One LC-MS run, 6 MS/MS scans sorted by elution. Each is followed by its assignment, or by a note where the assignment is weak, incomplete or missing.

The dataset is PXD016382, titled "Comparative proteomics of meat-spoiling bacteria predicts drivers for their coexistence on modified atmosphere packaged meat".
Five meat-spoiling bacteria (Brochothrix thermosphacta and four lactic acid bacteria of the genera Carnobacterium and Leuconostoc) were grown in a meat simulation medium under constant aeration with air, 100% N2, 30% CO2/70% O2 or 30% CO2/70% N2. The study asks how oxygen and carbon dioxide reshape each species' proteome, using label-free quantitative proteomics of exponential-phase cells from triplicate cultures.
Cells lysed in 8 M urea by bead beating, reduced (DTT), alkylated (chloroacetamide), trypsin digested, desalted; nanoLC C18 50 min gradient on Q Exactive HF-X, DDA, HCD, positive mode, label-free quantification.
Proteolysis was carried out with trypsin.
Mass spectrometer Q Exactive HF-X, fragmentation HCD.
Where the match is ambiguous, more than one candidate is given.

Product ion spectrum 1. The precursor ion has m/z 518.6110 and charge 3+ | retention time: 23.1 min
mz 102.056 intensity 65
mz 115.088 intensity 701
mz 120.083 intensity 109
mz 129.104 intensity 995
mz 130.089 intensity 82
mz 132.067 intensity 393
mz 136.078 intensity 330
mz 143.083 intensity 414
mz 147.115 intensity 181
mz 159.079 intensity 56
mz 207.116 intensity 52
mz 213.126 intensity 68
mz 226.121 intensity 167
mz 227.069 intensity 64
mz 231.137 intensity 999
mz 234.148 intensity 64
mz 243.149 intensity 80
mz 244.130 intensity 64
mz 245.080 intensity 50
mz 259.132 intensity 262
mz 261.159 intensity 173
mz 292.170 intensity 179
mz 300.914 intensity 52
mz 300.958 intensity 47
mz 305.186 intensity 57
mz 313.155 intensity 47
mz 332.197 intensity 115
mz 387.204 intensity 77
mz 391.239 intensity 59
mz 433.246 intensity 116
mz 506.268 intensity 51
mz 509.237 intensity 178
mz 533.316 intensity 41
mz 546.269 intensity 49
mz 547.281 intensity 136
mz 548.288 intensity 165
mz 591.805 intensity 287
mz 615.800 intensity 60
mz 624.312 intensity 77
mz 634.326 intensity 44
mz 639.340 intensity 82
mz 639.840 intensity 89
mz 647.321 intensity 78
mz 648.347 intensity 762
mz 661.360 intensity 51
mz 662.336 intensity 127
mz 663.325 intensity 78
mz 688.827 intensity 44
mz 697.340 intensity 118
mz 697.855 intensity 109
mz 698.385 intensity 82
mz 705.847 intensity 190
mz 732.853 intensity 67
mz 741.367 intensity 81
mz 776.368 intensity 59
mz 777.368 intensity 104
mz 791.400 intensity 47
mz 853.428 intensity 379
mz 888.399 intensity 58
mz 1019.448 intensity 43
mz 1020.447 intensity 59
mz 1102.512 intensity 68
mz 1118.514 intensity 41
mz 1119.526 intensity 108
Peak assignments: 102.056 is a1; 129.104 is y1-H2O; 130.089 is y1-NH3; 147.115 is y1; 234.148 is y2; 305.186 is y3; 548.288 is y10^2; 591.805 is y11^2; 639.340 is y12-H2O^2; 639.840 is y12-NH3^2; 648.347 is y12^2; 853.428 is y8
Suggested sequence: EKLSNKPEQGHASK selected as M+1
Confidence: fairly high, 90%
Calculated monoisotopic mass: 1551.8005 Da
Backbone bonds with an ion: 7 of 13
From protein: Large ribosomal subunit protein uL3 (rplC, A0A1D2JVA2)
Observed mass: 1552.811 Da (M+1 peak)

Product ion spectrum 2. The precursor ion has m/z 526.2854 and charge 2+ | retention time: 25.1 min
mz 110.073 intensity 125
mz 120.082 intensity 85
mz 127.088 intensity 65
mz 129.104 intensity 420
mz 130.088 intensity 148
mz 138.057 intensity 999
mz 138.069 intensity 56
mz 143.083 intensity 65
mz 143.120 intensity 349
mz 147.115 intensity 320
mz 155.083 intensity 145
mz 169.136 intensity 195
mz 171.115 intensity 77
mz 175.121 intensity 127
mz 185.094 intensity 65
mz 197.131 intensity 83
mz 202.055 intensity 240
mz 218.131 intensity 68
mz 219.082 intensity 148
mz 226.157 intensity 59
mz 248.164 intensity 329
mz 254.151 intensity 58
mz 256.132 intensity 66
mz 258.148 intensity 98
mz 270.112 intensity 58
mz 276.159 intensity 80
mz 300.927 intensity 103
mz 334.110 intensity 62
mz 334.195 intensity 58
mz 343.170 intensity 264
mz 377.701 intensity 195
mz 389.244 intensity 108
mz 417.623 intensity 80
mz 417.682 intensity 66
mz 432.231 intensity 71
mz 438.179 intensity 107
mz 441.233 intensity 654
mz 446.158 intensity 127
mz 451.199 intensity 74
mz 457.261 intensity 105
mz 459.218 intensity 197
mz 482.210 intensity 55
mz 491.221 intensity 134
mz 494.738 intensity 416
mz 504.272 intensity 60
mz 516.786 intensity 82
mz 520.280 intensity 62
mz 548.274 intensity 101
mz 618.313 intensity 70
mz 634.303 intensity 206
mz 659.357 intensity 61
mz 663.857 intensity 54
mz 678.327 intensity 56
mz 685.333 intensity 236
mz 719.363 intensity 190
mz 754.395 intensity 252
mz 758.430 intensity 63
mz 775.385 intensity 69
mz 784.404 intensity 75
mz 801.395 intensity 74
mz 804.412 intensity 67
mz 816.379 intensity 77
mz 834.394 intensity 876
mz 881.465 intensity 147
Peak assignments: 110.073 is immonium H; 129.104 is y1-H2O; 130.088 is y1-NH3; 143.120 is a2; 147.115 is y1; 171.115 is b2; 248.164 is y2; 343.170 is y6^2; 432.231 is y8-H2O^2; 438.179 is internal HGQN(deam); 441.233 is y8^2; 548.274 is y5; 634.303 is internal PVHGQN(deam); 685.333 is y6; 784.404 is y7; 804.412 is b8; 881.465 is y8
Suggested sequence: GLPVHGQN(deam)TK
Confidence: fairly high, 85%
Other possibilities: GLPVHGQ(deam)NTK [very low, 10%]
The peaks do not settle the modification site.
Calculated monoisotopic mass: 1050.5458 Da
Backbone bonds with an ion: 6 of 9
From protein: Small ribosomal subunit protein uS13 (rpsM, A0AB35FZL1)
Observed mass: 1050.556 Da

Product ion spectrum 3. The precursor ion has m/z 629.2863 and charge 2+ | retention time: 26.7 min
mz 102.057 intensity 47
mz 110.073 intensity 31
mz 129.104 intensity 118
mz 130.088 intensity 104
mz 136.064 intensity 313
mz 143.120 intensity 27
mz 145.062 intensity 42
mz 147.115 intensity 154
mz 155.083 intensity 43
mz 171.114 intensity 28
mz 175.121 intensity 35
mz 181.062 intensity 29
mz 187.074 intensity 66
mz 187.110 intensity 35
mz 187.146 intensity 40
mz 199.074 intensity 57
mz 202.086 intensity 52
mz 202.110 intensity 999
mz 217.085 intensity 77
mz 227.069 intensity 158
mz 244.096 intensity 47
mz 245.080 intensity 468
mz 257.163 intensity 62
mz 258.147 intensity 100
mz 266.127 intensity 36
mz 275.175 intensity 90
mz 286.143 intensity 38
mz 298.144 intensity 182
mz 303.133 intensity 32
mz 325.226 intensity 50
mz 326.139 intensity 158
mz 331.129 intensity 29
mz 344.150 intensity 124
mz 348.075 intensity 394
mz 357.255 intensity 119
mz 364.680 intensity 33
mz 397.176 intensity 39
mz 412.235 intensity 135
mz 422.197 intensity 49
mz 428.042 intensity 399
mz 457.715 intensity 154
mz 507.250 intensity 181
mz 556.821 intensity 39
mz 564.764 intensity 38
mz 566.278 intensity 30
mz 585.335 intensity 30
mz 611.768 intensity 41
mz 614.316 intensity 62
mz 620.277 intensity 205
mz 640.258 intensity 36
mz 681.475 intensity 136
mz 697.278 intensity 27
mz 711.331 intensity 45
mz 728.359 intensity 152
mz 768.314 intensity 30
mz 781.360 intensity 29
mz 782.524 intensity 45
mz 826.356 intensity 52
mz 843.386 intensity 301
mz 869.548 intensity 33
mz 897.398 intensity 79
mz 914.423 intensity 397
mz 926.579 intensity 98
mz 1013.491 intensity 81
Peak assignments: 102.057 is a1; 110.073 is immonium H; 129.104 is y1-H2O; 130.088 is y1-NH3; 143.120 is internal VA-CO; 147.115 is y1; 171.114 is internal VA; 187.074 is internal AD; 217.085 is a2; 227.069 is b2-H2O; 245.080 is b2; 257.163 is y2-H2O; 258.147 is y2-NH3; 266.127 is internal HQ; 275.175 is y2; 286.143 is internal DVA; 326.139 is b3-H2O; 344.150 is b3; 364.680 is y5^2; 397.176 is b4-H2O; 412.235 is y3; 422.197 is y6^2; 457.715 is y7^2; 507.250 is y8^2; 564.764 is y9^2; 614.316 is y4; 620.277 is p-H2O^2; 711.331 is y5-NH3; 728.359 is y5; 826.356 is y6-NH3; 843.386 is y6; 897.398 is y7-NH3; 914.423 is y7; 1013.491 is y8
Suggested sequence: EDVADNW(ox)HQK
Confidence: medium, 75%
Other possibilities: other [very low, 25%]
Observed mass: 1256.558 Da

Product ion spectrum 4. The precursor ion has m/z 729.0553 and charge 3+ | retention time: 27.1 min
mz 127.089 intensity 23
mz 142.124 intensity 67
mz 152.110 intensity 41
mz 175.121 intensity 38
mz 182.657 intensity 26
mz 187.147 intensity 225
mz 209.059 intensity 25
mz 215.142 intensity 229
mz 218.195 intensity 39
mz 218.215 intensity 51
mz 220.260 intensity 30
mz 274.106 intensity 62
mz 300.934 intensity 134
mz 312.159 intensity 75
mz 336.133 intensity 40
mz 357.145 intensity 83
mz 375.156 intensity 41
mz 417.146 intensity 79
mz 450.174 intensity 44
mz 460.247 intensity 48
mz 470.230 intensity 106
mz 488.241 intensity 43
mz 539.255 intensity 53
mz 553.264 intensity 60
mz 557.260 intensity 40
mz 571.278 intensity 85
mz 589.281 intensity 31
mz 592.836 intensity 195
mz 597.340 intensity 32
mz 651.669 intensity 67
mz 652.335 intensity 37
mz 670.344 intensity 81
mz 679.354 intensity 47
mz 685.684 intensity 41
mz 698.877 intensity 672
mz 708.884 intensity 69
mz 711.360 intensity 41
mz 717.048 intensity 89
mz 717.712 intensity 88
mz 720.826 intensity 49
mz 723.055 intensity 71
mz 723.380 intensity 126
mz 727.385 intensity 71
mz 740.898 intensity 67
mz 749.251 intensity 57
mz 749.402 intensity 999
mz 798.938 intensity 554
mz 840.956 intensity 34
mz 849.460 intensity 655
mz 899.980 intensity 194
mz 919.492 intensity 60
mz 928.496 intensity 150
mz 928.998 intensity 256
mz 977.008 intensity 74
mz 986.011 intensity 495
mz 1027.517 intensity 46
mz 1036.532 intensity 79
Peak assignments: 175.121 is y1; 187.147 is a2; 215.142 is b2; 274.106 is internal TDG; 312.159 is b3-H2O; 375.156 is internal TDGT; 460.247 is a5; 470.230 is b5-H2O; 488.241 is b5; 571.278 is b6-H2O; 592.836 is y11^2; 670.344 is b7-H2O; 698.877 is y13^2; 723.055 is p-H2O^3; 723.380 is p-NH3^3; 749.402 is y14^2; 798.938 is y15^2; 849.460 is y16^2; 899.980 is y17^2; 919.492 is y18-H2O^2; 928.496 is y18^2; 928.998 is y18^2 iso1; 977.008 is y19-H2O^2; 986.011 is y19^2; 1036.532 is y20^2
Suggested sequence: LTDGTTVTPN(deam)NTASRPSKPAR
Confidence: fairly high, 95%
Calculated monoisotopic mass: 2184.1135 Da
Backbone bonds with an ion: 10 of 20
From protein: Translation initiation factor IF-2 (infB, A0A9Q3SXT9)
Observed mass: 2184.144 Da

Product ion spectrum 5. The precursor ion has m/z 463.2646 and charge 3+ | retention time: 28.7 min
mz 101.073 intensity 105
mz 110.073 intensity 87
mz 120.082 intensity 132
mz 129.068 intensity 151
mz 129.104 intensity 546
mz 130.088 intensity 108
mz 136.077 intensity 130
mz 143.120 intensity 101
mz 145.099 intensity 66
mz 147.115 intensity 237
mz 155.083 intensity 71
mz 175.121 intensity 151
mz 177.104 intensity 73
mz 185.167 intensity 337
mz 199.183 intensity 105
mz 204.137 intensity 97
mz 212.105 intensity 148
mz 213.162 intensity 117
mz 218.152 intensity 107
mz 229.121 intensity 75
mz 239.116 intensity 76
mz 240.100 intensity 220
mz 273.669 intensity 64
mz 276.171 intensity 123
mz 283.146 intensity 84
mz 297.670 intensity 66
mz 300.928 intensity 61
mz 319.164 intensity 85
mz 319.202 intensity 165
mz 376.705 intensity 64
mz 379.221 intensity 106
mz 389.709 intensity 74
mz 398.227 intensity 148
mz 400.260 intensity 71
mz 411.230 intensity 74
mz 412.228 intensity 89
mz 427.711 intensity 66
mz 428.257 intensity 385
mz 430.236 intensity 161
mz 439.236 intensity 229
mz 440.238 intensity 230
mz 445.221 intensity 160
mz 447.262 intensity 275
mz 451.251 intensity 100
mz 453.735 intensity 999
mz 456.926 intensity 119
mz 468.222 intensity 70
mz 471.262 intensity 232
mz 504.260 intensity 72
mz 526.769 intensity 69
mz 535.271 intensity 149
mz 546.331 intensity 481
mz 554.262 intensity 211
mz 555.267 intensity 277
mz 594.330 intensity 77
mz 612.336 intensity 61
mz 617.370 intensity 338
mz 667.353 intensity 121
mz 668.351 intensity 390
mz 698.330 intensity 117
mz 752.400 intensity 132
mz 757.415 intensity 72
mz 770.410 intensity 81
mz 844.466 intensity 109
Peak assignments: 101.073 is immonium Q; 129.104 is y1-H2O; 130.088 is y1-NH3; 147.115 is y1; 218.152 is y2; 273.669 is y5^2; 297.670 is b6-H2O^2; 319.202 is y3; 376.705 is b8-H2O^2; 379.221 is y8-H2O^2; 400.260 is a4; 411.230 is b4-NH3; 412.228 is b9-H2O^2; 428.257 is b4; 430.236 is y4-NH3; 447.262 is y4; 456.926 is p-H2O^3; 471.262 is y10-H2O^2; 546.331 is y5; 594.330 is b6-H2O; 617.370 is y6; 752.400 is b8-H2O; 770.410 is b8; 844.466 is y9-H2O
Suggested sequence: KIDAPSGTAVQTAK selected as M+1
Confidence: high, 99%
Calculated monoisotopic mass: 1385.7514 Da
Backbone bonds with an ion: 7 of 13
Observed mass: 1386.772 Da (M+1 peak)

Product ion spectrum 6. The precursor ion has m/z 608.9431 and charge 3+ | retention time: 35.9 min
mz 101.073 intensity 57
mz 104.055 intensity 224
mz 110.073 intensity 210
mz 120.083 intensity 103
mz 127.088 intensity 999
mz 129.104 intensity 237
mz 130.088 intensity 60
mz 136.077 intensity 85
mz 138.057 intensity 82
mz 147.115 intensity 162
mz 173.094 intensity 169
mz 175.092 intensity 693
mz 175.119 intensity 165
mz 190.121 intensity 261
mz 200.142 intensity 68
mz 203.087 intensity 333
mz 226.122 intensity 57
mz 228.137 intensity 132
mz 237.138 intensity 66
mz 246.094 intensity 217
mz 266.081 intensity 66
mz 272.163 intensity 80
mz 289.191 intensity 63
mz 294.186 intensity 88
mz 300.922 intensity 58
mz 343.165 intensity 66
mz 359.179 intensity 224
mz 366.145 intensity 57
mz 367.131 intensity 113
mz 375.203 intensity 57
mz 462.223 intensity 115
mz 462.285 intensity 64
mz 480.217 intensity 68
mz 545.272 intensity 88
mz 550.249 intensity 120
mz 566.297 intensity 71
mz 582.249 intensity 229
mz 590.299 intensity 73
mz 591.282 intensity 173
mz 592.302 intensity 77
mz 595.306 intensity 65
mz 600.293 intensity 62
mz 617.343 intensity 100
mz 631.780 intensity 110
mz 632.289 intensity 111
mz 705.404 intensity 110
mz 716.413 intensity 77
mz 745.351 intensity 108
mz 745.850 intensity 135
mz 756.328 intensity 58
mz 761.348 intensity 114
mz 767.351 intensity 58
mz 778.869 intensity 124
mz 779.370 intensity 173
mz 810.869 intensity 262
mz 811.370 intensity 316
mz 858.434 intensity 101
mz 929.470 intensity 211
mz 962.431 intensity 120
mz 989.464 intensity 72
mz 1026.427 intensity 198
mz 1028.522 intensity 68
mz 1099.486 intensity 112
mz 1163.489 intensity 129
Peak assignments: 104.055 is immonium M; 110.073 is immonium H; 175.092 is a2; 175.119 is y1; 203.087 is b2; 359.179 is internal MNI; 375.203 is y3; 462.223 is b9-H2O^2; 545.272 is y5-CH4SO; 550.249 is y11-CH4SO^2; 582.249 is y11^2; 631.780 is y12^2; 745.351 is y14^2; 745.850 is y14^2 iso1; 767.351 is y7; 778.869 is y15-CH4SO^2; 779.370 is y15-CH4SO^2 iso1; 810.869 is y15^2; 811.370 is y15^2 iso1; 962.431 is y10-CH4SO; 1026.427 is y10; 1099.486 is y11-CH4SO; 1163.489 is y11
Suggested sequence: AMMNIVHGSDSAM(ox)SAER selected as M+2
Confidence: high, 98%
Calculated monoisotopic mass: 1821.7808 Da
Backbone bonds with an ion: 8 of 16
Observed mass: 1823.807 Da (M+2 peak)